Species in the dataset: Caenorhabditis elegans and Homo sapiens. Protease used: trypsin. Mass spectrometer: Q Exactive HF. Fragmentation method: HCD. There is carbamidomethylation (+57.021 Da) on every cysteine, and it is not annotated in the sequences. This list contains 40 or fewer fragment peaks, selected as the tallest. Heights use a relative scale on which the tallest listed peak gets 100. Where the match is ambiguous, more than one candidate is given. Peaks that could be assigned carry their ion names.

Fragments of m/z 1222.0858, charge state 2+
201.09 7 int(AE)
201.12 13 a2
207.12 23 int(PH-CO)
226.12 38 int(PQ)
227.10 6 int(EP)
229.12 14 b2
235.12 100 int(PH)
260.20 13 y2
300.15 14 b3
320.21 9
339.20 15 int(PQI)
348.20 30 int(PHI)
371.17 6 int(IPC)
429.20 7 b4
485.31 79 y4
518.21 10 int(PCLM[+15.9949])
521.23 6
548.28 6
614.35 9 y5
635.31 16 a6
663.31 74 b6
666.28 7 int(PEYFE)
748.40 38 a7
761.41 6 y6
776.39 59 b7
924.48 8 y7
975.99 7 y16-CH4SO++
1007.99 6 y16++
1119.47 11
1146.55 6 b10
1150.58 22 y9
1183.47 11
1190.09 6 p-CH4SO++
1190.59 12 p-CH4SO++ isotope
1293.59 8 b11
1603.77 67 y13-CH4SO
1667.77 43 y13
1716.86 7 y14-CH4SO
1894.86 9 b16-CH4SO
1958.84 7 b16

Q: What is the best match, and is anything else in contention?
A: DIAEPHIPCLM[+15.9949]PEYFEPQIK [99%]

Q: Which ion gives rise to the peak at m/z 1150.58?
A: The annotation at m/z 1150.58 is y9, which stands for the last 9 residues (PEYFEPQIK), charge 1+.

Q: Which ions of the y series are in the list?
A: y2, y4, y5, y6, y7, y9, y13 and y16.